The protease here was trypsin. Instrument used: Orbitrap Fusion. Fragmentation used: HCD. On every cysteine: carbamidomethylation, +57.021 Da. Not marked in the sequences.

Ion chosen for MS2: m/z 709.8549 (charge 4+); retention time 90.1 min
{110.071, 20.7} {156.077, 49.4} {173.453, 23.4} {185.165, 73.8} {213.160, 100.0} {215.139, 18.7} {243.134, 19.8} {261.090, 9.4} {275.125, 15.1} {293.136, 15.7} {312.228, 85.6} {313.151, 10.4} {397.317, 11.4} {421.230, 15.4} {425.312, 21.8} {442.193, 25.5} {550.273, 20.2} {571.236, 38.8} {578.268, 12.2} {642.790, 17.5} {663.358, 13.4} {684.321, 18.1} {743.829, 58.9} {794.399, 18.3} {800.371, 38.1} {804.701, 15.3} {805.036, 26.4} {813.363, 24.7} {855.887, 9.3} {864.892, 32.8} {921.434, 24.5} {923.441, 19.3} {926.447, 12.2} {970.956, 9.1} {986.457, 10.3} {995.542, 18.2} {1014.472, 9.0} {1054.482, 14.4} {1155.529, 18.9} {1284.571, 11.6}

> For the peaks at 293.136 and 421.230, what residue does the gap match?
The gap amounts to 128.094; the matching residue is lysine (K) at residue mass 128.095.

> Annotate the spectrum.
immonium H	110.071
y1	156.077
a2	185.165
b2	213.160
internal-EL-CO	215.139
internal-EL	243.134
internal-ME	261.090
y2-H2O	275.125
y2	293.136
b3	312.228
internal-PTN	313.151
a4	397.317
y3	421.230
b4	425.312
internal-PTNE	442.193
y4	550.273
internal-PTNEE	571.236
y9(2+)	578.268
y10(2+)	642.790
y5	663.358
internal-PTNEEL	684.321
y12(2+)	743.829
y6	794.399
y13(2+)	800.371
y20(3+)	804.701
y20(3+)+i	805.036
y14-H2O(2+)	855.887
y14(2+)	864.892
y15(2+)	921.434
y7	923.441
b9	995.542
y8	1054.482
y9	1155.529
y10	1284.571

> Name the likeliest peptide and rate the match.
1. VLVIPTNEELEIAMETMEMIEKHH | secure